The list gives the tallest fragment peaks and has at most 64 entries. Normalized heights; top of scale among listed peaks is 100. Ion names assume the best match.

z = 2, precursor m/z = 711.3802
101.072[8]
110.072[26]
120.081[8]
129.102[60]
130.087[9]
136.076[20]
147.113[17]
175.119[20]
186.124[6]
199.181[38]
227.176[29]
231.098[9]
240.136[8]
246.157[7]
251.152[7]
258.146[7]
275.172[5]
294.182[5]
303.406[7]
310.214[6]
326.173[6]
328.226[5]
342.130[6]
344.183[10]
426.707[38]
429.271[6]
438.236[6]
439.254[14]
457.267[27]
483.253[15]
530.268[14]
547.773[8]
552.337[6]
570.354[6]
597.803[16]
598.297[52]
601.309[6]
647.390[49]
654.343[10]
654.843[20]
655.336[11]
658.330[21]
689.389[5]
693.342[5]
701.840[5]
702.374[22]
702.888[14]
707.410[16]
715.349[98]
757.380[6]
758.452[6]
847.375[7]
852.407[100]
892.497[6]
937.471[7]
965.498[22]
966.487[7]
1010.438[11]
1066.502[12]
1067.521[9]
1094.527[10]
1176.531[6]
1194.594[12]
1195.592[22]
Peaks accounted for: 175.12 (y1); 530.27 (y6); 601.31 (y7); 658.33 (y8); 715.35 (y9); 852.41 (y10); 426.71 (y10(2+)); 965.50 (y11); 483.25 (y11(2+)); 1094.53 (y12); 547.77 (y12(2+)); 1195.59 (y13); 598.30 (y13(2+)); 654.84 (y14(2+)); 227.18 (b2); 328.23 (b3); 457.27 (b4); 570.35 (b5); 707.41 (b6); 892.50 (b9); 310.21 (b3-H2O); 439.25 (b4-H2O); 552.34 (b5-H2O); 689.39 (b6-H2O); 199.18 (a2); 429.27 (a4); 702.37 (parent-H2O(2+)); 231.10 (int(TE)); 251.15 (int(IH)); 326.17 (int(LTE-H2O)); 344.18 (int(LTE)); 110.07 (imm(H))
ID: LLTEIHGGAGGPSGR (confidence 99%)
Modifications: none
Chemical formula: C60H100N20O20
Calculated mass: 1420.7423 Da
Precursor mass error: +2.5 ppm
Cleavages seen: 10 of 14
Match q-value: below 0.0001
Source protein: Ubiquitin-conjugating enzyme E2 S (UBE2S, Q16763)
Location: 150-164
Residues whose order the peaks leave open: G10-G14

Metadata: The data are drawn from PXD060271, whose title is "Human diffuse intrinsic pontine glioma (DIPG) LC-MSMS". The sample was obtained from Homo sapiens. Protein cleavage by trypsin. The spectra come from Q Exactive HF, and fragmentation was by HCD.